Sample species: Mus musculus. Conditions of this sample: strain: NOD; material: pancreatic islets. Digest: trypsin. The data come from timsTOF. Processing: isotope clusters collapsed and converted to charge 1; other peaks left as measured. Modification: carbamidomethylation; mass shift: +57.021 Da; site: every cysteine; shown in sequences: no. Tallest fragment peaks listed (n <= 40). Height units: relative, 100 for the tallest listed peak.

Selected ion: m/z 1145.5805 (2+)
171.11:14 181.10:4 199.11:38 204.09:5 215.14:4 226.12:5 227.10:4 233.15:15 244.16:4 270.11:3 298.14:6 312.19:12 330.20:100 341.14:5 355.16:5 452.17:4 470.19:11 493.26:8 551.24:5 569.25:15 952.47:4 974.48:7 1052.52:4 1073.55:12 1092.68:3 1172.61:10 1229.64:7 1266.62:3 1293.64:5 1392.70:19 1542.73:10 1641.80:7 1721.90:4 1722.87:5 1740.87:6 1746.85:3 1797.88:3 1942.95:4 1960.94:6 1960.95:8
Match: VDGPAEPELTKEFEVVGYPTL
Match confidence: 90%
PTMs: none | Monoisotopic mass: 2289.1416 Da | Precursor error: +2.1 ppm | Bonds covered: 8 of 20 | Protein: Protein disulfide-isomerase A2 (Pdia2, D3Z6P0) | Location: 103-123 | Specificity: one end was not made by the enzyme | Order taken from the database: V1-E6, P7-E12, F13-E14, T20-L21
Peak labels:
- internal-PT-CO, 171.11
- internal-PT-H2O, 181.10
- internal-PT, 199.11
- y2-H2O, 215.14
- internal-GPA, 226.12
- internal-EP, 227.10
- y2, 233.15
- internal-DGP, 270.11
- internal-PAE, 298.14
- y3-H2O, 312.19
- y3, 330.20
- internal-DGPA, 341.14
- internal-GPAE, 355.16
- y4, 493.26
- b6-H2O, 551.24
- b6, 569.25
- b12, 1266.62
- b14, 1542.73
- b15, 1641.80
- y15, 1721.90
- b16, 1740.87
- b17, 1797.88
- b18-H2O, 1942.95
- b18, 1960.95